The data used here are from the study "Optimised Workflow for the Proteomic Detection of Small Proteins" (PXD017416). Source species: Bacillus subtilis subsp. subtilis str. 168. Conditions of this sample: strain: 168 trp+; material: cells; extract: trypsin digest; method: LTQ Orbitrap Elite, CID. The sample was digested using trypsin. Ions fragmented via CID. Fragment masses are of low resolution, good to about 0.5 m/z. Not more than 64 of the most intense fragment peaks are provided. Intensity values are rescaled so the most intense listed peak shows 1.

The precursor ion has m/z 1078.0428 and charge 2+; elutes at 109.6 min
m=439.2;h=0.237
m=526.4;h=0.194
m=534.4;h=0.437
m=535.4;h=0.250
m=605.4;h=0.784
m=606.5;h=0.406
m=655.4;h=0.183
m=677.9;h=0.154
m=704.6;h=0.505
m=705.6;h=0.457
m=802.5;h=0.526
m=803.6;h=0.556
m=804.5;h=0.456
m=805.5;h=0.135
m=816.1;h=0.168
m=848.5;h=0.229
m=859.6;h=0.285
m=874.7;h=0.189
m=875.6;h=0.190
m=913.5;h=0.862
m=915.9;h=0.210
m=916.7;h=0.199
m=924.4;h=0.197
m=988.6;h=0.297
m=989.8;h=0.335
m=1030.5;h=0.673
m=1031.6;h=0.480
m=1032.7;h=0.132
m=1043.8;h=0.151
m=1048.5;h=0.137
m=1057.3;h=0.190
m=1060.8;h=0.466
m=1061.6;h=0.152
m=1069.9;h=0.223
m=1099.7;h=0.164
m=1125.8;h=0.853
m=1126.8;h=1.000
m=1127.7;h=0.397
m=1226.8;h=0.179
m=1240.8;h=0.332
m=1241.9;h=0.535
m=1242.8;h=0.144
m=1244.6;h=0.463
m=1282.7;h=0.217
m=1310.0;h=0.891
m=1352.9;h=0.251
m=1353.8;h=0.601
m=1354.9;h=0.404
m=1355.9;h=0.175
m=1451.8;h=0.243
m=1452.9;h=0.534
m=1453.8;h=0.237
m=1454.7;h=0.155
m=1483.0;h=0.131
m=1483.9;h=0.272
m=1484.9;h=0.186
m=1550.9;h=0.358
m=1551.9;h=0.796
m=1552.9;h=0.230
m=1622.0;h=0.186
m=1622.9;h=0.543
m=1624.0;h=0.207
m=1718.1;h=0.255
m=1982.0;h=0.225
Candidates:
#1 [+26.0157]-PSVESFELDHNAVVAPYVR: probable
PTMs: an acetaldehyde adduct on the N-terminus | Precursor mass error: -1.6 ppm | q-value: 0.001 | Protein match: S-ribosylhomocysteine lyase (luxS, O34667) | Order not shown by the fragments: P1-E4, P16-R19
Marked peaks:
ion	m/z
y4+	534.4
y5+	605.4
y6+	704.6
y7+	803.6
y8+	874.7
y9+	988.6
y10+	1125.8
y11+	1240.8
y12+	1353.8
y13+	1483.0
b4+	439.2
b5+	526.4
b7+	802.5
b9+	1030.5
b12+	1352.9
b13+	1451.8
b14+	1550.9
b15+	1622.0
b6-H2O+	655.4
y5+ isotope	606.5
b9+ isotope	1031.6
y12+ isotope	1354.9